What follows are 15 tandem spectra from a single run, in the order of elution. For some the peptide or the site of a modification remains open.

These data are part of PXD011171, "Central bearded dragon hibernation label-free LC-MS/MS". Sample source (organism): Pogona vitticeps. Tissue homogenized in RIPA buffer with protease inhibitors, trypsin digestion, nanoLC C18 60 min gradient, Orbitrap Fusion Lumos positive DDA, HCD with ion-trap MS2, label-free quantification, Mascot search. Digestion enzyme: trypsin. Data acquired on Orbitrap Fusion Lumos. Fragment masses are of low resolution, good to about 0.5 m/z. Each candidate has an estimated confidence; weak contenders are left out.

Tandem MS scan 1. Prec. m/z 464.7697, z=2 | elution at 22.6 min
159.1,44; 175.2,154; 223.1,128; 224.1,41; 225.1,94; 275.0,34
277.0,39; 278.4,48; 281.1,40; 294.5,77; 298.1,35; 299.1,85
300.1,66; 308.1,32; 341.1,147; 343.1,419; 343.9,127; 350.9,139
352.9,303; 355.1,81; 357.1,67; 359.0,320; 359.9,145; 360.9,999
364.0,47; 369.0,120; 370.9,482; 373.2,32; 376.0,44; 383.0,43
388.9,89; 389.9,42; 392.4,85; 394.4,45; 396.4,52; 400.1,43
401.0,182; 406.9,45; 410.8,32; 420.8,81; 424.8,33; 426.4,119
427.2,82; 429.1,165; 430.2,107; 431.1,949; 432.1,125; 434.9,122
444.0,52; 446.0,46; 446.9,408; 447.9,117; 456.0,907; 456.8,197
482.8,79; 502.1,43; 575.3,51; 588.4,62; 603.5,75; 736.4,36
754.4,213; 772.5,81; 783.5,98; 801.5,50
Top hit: none found
Measured neutral mass: 927.525 Da

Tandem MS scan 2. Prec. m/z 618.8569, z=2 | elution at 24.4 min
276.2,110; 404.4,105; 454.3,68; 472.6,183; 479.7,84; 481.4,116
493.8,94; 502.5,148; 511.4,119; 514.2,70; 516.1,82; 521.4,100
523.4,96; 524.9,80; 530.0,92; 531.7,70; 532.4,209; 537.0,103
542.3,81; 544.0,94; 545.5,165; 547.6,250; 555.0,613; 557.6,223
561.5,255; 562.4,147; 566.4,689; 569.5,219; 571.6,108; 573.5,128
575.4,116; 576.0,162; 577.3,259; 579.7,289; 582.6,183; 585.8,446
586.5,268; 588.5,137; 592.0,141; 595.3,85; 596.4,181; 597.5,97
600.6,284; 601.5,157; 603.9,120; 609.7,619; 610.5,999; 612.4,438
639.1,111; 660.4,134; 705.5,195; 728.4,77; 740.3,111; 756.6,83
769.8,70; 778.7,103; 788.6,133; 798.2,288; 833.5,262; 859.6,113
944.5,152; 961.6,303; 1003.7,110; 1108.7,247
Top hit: no peptide assigned
Measured neutral mass: 1235.699 Da

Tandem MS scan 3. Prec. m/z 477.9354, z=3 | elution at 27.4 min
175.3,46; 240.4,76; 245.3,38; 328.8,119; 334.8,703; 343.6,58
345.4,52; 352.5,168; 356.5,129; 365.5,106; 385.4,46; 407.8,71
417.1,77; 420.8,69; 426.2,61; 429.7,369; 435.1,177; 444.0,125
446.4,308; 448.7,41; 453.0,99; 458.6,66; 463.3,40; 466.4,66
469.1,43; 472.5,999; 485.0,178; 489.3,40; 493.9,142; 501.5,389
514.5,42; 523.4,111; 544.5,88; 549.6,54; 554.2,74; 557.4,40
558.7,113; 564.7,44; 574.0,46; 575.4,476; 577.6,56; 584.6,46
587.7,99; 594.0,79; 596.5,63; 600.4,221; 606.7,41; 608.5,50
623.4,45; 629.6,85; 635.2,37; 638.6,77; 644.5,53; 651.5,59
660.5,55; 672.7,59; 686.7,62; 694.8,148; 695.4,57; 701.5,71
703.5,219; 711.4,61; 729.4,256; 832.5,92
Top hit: not identified
Measured neutral mass: 1430.784 Da

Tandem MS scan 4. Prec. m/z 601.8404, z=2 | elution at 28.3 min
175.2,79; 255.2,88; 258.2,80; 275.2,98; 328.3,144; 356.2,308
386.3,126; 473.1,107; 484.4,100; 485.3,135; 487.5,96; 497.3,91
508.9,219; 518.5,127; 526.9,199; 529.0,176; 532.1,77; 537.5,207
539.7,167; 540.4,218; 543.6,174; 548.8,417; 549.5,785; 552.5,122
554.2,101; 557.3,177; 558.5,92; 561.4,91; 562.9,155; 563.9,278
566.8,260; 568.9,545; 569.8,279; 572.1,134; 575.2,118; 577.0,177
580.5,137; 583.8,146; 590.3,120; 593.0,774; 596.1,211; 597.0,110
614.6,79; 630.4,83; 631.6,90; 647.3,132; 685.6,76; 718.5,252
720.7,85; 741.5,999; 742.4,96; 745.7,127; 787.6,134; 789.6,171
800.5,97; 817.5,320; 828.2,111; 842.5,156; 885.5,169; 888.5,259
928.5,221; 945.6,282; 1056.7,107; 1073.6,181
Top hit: unknown
Measured neutral mass: 1201.666 Da

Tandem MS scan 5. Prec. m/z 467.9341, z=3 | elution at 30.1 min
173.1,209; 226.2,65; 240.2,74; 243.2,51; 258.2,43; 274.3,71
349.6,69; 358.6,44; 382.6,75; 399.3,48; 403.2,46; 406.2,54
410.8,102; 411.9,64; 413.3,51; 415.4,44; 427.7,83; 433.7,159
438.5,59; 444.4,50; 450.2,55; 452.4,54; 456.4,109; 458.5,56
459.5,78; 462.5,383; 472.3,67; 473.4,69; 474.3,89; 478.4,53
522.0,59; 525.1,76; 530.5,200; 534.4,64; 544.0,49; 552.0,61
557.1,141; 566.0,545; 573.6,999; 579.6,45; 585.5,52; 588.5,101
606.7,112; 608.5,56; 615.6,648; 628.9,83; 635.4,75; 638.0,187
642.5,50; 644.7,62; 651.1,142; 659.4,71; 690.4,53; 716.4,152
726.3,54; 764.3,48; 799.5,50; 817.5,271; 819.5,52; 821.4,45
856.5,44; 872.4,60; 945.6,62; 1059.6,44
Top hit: unassigned
Measured neutral mass: 1400.780 Da

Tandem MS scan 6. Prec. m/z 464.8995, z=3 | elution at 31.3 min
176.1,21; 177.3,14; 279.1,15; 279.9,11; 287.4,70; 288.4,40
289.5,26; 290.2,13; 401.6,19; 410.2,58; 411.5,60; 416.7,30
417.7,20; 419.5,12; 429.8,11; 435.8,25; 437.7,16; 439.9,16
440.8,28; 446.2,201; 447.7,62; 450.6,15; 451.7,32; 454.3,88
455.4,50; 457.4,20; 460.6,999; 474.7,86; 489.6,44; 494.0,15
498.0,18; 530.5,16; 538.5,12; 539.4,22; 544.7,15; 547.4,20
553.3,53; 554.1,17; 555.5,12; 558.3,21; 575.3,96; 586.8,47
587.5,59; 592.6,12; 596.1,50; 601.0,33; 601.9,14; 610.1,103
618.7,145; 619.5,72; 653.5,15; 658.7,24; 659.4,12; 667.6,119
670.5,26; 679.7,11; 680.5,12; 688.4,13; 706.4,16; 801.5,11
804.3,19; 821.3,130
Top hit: unidentified
Measured neutral mass: 1391.677 Da

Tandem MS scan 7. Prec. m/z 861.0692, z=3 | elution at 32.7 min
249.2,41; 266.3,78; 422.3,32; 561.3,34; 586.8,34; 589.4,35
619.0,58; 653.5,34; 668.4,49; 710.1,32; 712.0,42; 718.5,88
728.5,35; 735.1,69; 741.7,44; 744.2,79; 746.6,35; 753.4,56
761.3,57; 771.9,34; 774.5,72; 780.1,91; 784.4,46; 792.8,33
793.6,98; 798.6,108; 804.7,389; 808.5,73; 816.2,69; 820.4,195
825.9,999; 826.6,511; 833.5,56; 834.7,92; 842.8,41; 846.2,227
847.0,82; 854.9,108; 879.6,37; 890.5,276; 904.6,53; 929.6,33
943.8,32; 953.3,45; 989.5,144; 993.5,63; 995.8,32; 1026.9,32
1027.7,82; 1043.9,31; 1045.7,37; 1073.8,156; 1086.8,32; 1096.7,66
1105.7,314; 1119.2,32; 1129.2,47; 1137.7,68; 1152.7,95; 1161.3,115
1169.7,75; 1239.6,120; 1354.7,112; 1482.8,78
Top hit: not identified
Measured neutral mass: 2580.186 Da

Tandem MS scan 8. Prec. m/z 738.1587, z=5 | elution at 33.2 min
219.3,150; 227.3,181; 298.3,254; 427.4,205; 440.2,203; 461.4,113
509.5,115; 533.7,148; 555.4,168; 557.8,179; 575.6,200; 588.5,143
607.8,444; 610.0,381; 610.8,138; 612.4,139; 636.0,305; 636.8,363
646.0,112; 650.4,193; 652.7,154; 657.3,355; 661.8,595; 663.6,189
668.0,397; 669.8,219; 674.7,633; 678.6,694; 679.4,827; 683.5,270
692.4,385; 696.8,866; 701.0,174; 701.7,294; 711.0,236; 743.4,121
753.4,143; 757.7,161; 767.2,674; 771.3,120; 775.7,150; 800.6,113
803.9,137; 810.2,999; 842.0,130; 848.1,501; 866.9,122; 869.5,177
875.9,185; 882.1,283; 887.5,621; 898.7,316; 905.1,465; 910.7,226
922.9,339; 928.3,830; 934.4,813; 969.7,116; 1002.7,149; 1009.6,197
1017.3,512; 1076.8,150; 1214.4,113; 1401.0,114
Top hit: unassigned
Measured neutral mass: 3685.757 Da

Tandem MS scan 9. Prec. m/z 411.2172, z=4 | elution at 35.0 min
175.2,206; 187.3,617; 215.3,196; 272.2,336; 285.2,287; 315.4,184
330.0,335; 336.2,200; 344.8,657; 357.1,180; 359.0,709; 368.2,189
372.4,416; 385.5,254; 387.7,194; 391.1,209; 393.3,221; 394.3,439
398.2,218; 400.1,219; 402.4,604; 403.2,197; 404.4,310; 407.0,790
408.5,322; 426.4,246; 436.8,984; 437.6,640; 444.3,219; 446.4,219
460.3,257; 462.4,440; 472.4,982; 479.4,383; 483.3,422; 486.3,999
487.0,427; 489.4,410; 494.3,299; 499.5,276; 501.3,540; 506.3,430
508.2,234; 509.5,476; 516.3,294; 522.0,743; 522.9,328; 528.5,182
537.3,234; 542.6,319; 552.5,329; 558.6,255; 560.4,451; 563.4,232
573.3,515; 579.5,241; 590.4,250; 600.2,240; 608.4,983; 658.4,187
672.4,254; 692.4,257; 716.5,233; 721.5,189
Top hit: TIRHAHVGVAVESHE
P(correct): 98%
Monoisotopic mass: 1640.8383 Da; Precursor mass error: +0.8 ppm; Protein match: GrpE protein homolog 2, mitochondrial (GRPEL2, A0A6J0SQN8); Measured neutral mass: 1640.840 Da; Order not fixed by the main ion series: T1-I2, R3-H4, E12-S13, H14-E15
Annotation: b2 (215.3), y2 (285.2), b6++ (359.0), p-H2O++++ (407.0), b7++ (408.5), b8++ (436.8), b9++ (486.3), y4 (501.3), b4 (508.2), b10++ (522.0), b5 (579.5), y5 (600.2), b6 (716.5)

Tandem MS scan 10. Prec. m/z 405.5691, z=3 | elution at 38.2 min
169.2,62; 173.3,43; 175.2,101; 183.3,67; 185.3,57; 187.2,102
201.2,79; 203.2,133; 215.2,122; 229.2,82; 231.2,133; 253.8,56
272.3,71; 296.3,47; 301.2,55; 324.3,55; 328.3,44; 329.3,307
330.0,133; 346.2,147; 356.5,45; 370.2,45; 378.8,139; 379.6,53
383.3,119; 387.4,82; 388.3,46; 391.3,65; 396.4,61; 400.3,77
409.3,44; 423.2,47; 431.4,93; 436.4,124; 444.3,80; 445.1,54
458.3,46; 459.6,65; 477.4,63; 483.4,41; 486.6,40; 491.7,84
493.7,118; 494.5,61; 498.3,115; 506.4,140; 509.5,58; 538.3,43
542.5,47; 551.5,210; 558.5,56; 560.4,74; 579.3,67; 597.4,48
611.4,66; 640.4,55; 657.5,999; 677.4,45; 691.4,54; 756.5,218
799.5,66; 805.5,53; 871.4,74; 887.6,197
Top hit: no reliable match
Measured neutral mass: 1213.685 Da

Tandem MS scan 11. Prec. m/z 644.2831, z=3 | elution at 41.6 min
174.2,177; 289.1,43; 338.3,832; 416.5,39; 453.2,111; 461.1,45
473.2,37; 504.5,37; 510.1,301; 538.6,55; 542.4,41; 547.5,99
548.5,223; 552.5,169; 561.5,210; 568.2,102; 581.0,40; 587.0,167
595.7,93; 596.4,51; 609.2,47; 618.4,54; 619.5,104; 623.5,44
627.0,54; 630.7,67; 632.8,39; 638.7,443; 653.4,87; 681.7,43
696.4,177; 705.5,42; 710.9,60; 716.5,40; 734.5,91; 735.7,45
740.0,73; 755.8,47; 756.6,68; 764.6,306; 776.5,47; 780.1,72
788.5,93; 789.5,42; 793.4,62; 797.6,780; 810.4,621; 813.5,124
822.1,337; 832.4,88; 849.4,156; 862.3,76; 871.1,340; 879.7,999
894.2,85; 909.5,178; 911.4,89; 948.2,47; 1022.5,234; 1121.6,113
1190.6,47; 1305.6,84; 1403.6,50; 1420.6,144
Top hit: no confident match
Measured neutral mass: 1929.827 Da

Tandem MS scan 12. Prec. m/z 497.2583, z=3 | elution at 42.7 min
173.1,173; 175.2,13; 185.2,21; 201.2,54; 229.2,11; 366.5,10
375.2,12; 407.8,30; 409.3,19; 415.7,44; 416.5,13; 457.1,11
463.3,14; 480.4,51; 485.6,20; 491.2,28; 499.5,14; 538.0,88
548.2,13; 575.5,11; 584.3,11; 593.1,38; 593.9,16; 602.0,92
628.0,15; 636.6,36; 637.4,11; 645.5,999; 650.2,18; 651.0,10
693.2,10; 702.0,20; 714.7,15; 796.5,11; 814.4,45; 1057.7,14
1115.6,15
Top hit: unidentified
Measured neutral mass: 1488.753 Da

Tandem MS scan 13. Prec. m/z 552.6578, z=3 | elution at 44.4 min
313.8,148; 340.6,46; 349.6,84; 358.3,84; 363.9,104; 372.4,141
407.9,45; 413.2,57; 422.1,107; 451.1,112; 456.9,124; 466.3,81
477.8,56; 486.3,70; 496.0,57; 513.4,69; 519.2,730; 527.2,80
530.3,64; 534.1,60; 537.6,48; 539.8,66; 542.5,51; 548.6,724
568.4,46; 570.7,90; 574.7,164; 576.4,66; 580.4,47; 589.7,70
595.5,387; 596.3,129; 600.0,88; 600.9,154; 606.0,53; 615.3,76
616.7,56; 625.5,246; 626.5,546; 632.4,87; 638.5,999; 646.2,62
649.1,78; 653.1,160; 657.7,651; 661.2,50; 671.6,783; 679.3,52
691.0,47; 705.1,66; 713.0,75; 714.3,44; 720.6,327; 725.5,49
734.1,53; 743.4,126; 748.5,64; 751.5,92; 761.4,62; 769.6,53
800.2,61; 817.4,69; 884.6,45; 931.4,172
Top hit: no peptide assigned
Measured neutral mass: 1654.952 Da

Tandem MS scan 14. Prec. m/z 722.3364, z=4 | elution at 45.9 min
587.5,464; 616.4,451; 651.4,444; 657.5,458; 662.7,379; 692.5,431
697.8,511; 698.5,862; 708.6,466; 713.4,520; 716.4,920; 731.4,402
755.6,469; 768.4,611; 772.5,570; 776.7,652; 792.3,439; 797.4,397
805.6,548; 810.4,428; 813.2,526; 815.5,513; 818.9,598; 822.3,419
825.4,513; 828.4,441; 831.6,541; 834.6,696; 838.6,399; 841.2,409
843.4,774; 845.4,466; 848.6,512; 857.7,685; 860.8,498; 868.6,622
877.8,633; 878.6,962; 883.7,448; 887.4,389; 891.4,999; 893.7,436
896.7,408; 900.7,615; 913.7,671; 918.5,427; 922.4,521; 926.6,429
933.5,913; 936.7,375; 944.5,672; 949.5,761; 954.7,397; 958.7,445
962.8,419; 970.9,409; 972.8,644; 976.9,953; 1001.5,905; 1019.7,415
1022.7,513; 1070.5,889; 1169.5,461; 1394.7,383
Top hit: SQTERAVATGMSDGTPKVHSDDFYMR
P(correct): 98%
Monoisotopic mass: 2885.3072 Da; Precursor mass error: +3.2 ppm; Protein match: Signal-induced proliferation-associated 1-like protein 1 (SIPA1L1, A0A6J0TD81); Measured neutral mass: 2885.316 Da; Order not fixed by the main ion series: S1-V7, D13-T15, P16-K17, S20-D21, F23-R26
Annotation: y4 (616.4), y5 (731.4), b7 (772.5), y14++ (834.6), b8 (843.4), y15++ (877.8), y7 (933.5), b9 (944.5), b10 (1001.5), y18++ (1022.7), y8 (1070.5), y9 (1169.5), y11 (1394.7)

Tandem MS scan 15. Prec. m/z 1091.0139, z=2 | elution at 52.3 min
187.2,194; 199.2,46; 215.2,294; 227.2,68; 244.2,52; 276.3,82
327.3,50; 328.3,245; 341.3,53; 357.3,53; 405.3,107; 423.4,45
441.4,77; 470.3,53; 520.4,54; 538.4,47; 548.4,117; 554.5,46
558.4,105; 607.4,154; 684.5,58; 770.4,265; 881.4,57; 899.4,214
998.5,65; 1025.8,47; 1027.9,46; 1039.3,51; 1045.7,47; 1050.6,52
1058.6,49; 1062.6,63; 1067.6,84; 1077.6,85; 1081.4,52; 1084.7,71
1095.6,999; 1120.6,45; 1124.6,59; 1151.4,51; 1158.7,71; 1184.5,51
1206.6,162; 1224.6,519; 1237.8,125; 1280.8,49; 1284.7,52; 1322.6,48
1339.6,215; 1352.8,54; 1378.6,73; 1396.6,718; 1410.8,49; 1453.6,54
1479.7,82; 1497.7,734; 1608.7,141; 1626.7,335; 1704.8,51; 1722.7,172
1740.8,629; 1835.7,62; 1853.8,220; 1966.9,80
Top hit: none found
Measured neutral mass: 2180.013 Da